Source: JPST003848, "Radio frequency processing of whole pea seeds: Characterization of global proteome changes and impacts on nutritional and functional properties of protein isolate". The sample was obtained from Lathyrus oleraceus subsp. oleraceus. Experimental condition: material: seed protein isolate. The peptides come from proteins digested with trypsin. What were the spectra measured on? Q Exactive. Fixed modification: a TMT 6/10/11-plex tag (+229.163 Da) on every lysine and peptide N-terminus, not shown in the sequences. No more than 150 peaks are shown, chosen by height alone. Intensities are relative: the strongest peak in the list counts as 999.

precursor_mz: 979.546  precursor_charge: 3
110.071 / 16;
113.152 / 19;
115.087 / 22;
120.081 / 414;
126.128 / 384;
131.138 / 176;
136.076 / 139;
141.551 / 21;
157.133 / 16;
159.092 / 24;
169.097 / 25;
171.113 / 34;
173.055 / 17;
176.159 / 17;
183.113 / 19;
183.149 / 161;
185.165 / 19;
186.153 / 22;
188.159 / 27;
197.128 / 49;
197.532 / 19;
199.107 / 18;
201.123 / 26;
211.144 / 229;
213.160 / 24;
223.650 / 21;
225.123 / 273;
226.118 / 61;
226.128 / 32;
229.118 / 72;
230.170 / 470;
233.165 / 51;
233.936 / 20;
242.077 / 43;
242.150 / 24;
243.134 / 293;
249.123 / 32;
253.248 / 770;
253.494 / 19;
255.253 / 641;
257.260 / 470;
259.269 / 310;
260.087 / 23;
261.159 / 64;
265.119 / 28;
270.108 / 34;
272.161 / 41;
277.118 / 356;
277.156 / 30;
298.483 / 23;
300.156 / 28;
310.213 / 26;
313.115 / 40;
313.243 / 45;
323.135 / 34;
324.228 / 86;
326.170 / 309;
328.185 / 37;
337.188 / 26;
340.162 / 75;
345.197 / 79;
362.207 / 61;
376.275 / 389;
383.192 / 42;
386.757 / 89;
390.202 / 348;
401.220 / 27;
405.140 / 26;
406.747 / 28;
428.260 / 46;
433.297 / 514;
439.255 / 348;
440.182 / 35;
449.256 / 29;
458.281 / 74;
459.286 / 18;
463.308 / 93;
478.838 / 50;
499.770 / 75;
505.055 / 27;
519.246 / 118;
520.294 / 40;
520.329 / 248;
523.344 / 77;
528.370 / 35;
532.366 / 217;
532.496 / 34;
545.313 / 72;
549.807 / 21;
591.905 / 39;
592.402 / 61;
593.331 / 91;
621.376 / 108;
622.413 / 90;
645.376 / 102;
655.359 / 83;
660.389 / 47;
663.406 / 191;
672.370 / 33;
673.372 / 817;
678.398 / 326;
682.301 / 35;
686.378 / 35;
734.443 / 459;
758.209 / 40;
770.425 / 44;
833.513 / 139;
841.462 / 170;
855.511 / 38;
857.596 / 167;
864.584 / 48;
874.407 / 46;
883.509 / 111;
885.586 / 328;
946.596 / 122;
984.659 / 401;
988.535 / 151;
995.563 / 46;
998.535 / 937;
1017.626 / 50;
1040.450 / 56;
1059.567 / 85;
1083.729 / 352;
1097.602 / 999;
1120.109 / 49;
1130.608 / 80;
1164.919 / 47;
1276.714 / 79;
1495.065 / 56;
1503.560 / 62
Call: DLSQPIDVPLLDATVAAFYGTGSK [fairly confident]
Elemental formula: C128[13C]8H216N28[15N]2O41; Share of listed intensity explained: 44%; Order not fixed by the main ion series: P9-V15
Peak assignments:
  376.275 y1
  463.308 y2
  520.329 y3
  621.376 y4
  678.398 y5
  841.462 y6
  988.535 y7
  1059.567 y8
  1130.608 y9
  345.197 b1
  458.281 b2
  545.313 b3
  673.372 b4
  770.425 b5
  883.509 b6
  998.535 b7
  1097.602 b8
  660.389 y5-H2O
  655.359 b4-H2O
  645.376 a4
  855.511 a6
  242.150 VAA internal
  272.161 ATV internal
  300.156 LDA internal
  310.213 VPL internal
  324.228 PLL internal
  326.170 PID internal
  328.185 IDV internal
  439.255 PLLD internal
  120.081 immonium F
  136.076 immonium Y
  230.170 whole tag
  126.128 reporter
  131.138 reporter
  459.286 b2 isotope